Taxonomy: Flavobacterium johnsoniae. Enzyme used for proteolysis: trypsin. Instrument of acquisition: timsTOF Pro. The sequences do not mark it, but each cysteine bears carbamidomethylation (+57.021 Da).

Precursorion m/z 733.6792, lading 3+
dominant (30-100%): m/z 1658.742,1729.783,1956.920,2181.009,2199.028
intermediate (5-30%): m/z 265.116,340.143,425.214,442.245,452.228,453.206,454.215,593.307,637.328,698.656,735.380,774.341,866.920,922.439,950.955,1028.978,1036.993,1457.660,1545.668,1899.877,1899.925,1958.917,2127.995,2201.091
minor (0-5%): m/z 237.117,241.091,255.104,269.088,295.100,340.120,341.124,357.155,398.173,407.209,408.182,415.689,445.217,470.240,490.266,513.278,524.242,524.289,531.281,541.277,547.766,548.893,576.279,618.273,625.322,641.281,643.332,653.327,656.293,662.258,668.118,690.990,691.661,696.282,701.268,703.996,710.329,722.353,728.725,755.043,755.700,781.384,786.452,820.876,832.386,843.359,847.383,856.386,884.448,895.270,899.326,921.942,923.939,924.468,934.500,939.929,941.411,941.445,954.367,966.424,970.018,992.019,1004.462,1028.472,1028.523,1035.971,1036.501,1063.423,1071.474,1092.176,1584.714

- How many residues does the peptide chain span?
  20 residues in total.

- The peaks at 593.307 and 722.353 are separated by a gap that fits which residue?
  The two peaks differ by 129.046; this matches glutamate (E), residue mass 129.043.

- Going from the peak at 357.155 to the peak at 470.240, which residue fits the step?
  Peak-to-peak difference 113.085; matches leucine or isoleucine (L/I), residue mass 113.084.

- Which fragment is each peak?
  y4 (593.307), y5 +E (722.353), y7 +DE (966.424), y8++ +K (547.766), y9++ +G (576.279), y10++ +C (656.293), y12 +SF (1545.668), y13 +I (1658.742), y14 +A (1729.783), y15++ +I (921.942), y16 +G (1899.877), y17 +G (1956.920), y18++ +N (1035.971), y18+++ (690.990), y19 +G (2127.995), b5 (357.155), b6 +I (470.240), b7 +A (541.277), y13-H2O++ (820.876), y14-H2O++ (856.386), y16-H2O++ (941.445), b5-NH3 (340.120), b6-H2O (452.228), b6-NH3 (453.206), b7-NH3 (524.242), b8-NH3 (637.328), a6 (442.245), a7 (513.278), p (2199.028)

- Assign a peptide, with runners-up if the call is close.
  AGNGGIAISFCGKDEEPYWK
Conf.: near certain